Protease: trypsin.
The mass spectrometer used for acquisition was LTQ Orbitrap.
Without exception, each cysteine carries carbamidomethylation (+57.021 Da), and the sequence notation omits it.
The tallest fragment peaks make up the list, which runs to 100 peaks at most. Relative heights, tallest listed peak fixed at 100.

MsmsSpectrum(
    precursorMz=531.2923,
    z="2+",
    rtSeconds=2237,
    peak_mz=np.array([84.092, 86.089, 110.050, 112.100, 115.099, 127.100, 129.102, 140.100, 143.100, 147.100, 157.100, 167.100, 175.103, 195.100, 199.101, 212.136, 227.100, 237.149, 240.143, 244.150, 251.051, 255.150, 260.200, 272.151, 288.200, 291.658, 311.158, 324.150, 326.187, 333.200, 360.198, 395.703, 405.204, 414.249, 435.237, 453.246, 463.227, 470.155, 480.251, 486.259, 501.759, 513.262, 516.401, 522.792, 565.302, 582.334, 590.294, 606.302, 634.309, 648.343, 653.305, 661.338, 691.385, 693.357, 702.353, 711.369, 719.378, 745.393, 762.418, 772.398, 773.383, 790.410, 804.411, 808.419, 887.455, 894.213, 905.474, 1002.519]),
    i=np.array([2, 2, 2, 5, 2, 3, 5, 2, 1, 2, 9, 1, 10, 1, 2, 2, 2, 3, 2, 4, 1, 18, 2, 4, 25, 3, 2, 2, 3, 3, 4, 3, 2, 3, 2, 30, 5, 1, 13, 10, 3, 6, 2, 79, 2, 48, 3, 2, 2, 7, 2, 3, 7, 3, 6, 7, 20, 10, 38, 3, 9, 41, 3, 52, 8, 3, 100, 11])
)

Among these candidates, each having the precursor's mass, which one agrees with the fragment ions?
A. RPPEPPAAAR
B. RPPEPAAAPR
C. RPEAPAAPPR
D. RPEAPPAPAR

Option B.

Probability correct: 99%
Peak annotations: y(9) = 905.474, precursor-NH3^2 = 522.792, y(8) = 808.419, y(6) = 582.334, b(8) = 790.410, a(8) = 762.418, y(9)^2 = 453.246, b(7) = 719.378, y(2)-NH3 = 255.150, b(4) = 480.251, b(8)-NH3 = 773.383, b(9) = 887.455, a(7) = 691.385, y(7) = 711.369, b(6) = 648.343, b(7)-NH3 = 702.353, b(4)-NH3 = 463.227, b(7)^2 = 360.198, y(7)-H2O = 693.357, y(3)-NH3 = 326.187, b(8)^2 = 395.703, b(8)-H2O = 772.398, y(4) = 414.249, b(3)-H2O = 333.200, int PPE = 324.150, b(9)-H2O^2 = 435.237, int PE = 227.100, y(6)-NH3 = 565.302